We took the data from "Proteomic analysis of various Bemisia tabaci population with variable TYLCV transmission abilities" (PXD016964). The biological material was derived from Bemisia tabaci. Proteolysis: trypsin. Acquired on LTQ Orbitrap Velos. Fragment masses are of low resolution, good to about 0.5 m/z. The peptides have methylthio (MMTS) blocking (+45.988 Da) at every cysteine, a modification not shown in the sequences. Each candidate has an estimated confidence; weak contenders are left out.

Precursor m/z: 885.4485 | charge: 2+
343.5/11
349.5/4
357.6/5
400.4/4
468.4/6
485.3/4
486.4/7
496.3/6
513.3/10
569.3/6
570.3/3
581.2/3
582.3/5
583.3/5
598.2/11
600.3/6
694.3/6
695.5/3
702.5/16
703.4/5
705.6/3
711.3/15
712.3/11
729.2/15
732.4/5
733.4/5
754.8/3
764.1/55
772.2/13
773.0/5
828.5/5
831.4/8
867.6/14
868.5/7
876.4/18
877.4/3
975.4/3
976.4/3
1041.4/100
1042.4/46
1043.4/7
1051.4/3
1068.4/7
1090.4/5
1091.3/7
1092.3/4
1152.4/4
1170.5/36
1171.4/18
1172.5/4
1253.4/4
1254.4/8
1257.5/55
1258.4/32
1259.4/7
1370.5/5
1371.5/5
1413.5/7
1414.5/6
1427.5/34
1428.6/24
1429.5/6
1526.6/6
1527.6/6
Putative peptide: NEVGLSEPLESEEPLK
Assignment confidence: 0.99
Also possible: -
Modifications: none
Molecular formula: C76H124N18O30
Error: +5.3 ppm
Share of listed intensity explained: 76%
Backbone bonds with an ion: 11 of 15
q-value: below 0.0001
Source protein: non-specific serine/threonine protein kinase (BEMITA_LOCUS3582, A0A9P0G4C6)
Location: 10175-10190
Fragment annotation:
343.5/11 "none"
349.5/4 "none"
357.6/5 "none"
400.4/4 "none"
468.4/6 "none"
485.3/4 "a5"
486.4/7 "y4"
496.3/6 "b5-17"
513.3/10 "b5"
569.3/6 "none"
570.3/3 "none"
581.2/3 "none"
582.3/5 "b6-18"
583.3/5 "b6-17"
598.2/11 "y5-17"
600.3/6 "b6"
694.3/6 "none"
695.5/3 "none"
702.5/16 "y6"
703.4/5 "y6+i"
705.6/3 "none"
711.3/15 "b7-18"
712.3/11 "none"
729.2/15 "b7"
732.4/5 "none"
733.4/5 "none"
754.8/3 "none"
764.1/55 "y14^2"
772.2/13 "none"
773.0/5 "none"
828.5/5 "y15^2"
831.4/8 "y7"
867.6/14 "none"
868.5/7 "none"
876.4/18 "precursor-18^2"
877.4/3 "none"
975.4/3 "none"
976.4/3 "none"
1041.4/100 "y9"
1042.4/46 "y9+i"
1043.4/7 "none"
1051.4/3 "b10-17"
1068.4/7 "b10"
1090.4/5 "none"
1091.3/7 "none"
1092.3/4 "none"
1152.4/4 "y10-18"
1170.5/36 "y10"
1171.4/18 "y10+i"
1172.5/4 "none"
1253.4/4 "none"
1254.4/8 "none"
1257.5/55 "y11"
1258.4/32 "y11+i"
1259.4/7 "none"
1370.5/5 "y12"
1371.5/5 "y12+i"
1413.5/7 "b13"
1414.5/6 "b13+i"
1427.5/34 "y13"
1428.6/24 "y13+i"
1429.5/6 "none"
1526.6/6 "y14"
1527.6/6 "y14+i"